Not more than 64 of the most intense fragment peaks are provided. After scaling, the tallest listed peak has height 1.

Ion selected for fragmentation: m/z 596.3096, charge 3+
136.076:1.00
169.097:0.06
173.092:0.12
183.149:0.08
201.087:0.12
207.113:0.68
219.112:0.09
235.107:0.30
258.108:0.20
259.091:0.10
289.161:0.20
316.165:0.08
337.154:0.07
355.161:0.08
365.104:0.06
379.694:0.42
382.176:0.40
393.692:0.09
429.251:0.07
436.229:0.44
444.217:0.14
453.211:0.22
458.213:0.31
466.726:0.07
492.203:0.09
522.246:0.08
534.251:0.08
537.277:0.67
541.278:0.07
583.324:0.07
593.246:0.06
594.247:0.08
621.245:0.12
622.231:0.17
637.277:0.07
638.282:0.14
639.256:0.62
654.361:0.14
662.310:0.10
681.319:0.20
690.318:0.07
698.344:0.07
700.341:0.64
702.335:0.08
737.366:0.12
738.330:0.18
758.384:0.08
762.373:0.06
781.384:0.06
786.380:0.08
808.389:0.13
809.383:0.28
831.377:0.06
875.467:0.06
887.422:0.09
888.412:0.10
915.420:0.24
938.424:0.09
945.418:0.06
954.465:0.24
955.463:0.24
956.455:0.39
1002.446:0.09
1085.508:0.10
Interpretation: AELAGSVFHLTAEQWK
Conf.: highly likely, 90%
Could also be: n/a
Elemental formula: C82H123N21O24
Theoretical neutral mass: 1785.9050 Da
Error: +1.1 ppm
Bonds covered: 4 of 15
Protein: Triosephosphate isomerase (tpiA_2, D8DVS6)
Taxon: Segatella baroniae
Neutral mass: 1785.907 Da
Order taken from the database: A1-E2, A4-H9, T11-K16
What each peak is: y6 762.373 | y7 875.467 | y13^2+ 737.366 | b2 201.087 | y2-NH3 316.165 | y3-NH3 444.217 | a2 173.092
Likely interfering peptide: IPAFPGAEGGGMYTFGGR [z=3] - y3 289.161 | b4 429.251 | y4 436.229 | y5 537.277 | b6 583.324 | b7 654.361 | y6 700.341 | y7 831.377 | y9 945.418 | b11 954.465 | y10 1002.446 | b12 1085.508

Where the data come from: The sample was prepared from Segatella baroniae B14. Conditions of this sample: strain: B14; material: cells; medium: M2-B. The proteins were cleaved with trypsin. Spectra were recorded on Q Exactive HF using HCD fragmentation.